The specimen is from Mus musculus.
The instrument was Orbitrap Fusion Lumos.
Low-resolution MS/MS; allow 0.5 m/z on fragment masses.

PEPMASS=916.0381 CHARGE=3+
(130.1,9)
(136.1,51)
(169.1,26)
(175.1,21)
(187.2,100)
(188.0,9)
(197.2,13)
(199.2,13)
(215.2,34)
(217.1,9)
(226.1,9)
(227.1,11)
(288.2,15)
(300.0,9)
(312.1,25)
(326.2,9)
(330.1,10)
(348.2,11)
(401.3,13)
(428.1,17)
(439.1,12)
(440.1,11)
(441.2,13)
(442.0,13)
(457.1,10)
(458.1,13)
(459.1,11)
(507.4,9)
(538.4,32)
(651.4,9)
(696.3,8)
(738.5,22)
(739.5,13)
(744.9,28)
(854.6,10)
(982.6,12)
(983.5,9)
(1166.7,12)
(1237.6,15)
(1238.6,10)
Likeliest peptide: unknown